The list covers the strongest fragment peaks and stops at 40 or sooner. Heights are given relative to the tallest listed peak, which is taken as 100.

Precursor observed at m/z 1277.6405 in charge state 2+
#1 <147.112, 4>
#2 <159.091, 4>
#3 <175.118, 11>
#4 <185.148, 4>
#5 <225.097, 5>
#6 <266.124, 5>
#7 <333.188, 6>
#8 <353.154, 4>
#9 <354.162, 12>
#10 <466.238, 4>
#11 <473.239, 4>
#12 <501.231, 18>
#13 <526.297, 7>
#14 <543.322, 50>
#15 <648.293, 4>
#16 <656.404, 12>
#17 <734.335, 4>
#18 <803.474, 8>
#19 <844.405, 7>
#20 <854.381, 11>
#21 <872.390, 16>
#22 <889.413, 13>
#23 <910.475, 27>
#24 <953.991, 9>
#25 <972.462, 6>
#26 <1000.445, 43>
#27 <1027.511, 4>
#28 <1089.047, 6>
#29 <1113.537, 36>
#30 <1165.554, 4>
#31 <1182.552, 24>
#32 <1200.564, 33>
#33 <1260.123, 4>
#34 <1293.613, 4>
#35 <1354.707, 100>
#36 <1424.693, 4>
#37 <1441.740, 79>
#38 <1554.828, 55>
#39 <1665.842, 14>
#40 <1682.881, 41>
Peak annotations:
- y_1 +R, 175.118
- y_3 +GT, 333.188
- y_5 +PL, 543.322
- y_6 +L, 656.404
- y_7 +F, 803.474
- y_12, 1354.707
- y_13 +S, 1441.740
- y_14 +L, 1554.828
- y_15 +Q, 1682.881
- y_16^2+ +H, 910.475
- y_17^2+ +S, 953.991
- y_18^2+ +F, 1027.511
- b_3 +(-17.03)-QEL, 354.162
- b_4 +F, 501.231
- b_5 +F, 648.293
- b_7 +SH, 872.390
- b_8 +Q, 1000.445
- b_9 +L, 1113.537
- b_10 +S, 1200.564
- y_5-NH3, 526.297
- y_15-NH3, 1665.842
- b_7-H2O, 854.381
- b_10-H2O, 1182.552
- a_4, 473.239
- SH internal, 225.097
- HQ internal, 266.124
- SHQ internal, 353.154
- SHQL internal, 466.238
Proposed peptides:
#1 (-17.03)-QELFFSHQLSPGSYFFLPLGTR: 99%
PTMs: cyclisation to pyroglutamate on the N-terminus | Theoretical neutral mass: 2553.2692 Da | Precursor error: -1.1 ppm | Intensity explained: 91% | Backbone bonds with an ion: 13 of 21 | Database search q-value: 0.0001 | Measured neutral mass: 2553.266 Da

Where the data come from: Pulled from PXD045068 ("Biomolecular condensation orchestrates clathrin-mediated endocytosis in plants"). Derived from Arabidopsis thaliana. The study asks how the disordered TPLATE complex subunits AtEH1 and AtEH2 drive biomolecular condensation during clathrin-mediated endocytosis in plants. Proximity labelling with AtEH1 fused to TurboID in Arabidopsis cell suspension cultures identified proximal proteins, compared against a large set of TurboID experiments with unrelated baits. Sample conditions: strain: PSB-D; material: cell suspension culture. Proteins were cut into peptides with trypsin. Run on Q Exactive.